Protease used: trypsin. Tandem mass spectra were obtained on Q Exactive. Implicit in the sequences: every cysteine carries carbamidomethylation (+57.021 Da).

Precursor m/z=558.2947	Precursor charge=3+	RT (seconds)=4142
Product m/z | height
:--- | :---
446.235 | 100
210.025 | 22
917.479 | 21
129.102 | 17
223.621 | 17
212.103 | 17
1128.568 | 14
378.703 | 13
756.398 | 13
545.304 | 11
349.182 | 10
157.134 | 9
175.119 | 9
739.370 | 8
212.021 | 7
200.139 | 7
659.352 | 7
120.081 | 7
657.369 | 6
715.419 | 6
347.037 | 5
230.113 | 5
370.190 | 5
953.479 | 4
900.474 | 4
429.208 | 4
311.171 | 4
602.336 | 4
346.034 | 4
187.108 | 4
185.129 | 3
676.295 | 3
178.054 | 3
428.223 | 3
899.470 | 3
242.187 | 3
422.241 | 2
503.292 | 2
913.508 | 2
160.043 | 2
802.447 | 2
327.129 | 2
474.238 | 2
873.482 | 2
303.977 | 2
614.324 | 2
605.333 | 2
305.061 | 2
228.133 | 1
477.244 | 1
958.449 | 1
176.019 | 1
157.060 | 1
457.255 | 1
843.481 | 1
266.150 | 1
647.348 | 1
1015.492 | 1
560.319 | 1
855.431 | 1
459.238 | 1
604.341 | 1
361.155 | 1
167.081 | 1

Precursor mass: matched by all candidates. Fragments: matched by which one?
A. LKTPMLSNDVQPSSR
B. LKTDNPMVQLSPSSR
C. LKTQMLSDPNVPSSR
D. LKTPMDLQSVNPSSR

(C)
Matched b and y ions stand at 6 for A, 8 for B, 17 for C and 7 for D.

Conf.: 99%
Annotation: 446.235 [y4+]; 917.479 [b8+]; 223.621 [y4++]; 212.103 [internal-PN]; 1128.568 [b10+]; 378.703 [y7++]; 756.398 [y7+]; 545.304 [y5+]; 349.182 [y3+]; 175.119 [y1+]; 739.370 [y7-NH3+]; 659.352 [y6+]; 715.419 [b6+]; 230.113 [internal-TQ]; 370.190 [y7-NH3++]; 429.208 [y4-NH3+]; 311.171 [internal-PNV]; 602.336 [b5+]; 428.223 [y4-H2O+]; 899.470 [b8-H2O+]; 242.187 [b2+]; 802.447 [b7+]; 327.129 [internal-DPN]; 474.238 [internal-TQML]; 614.324 [b11++]; 958.449 [y9+]; 459.238 [b8++]; 361.155 [internal-TQM]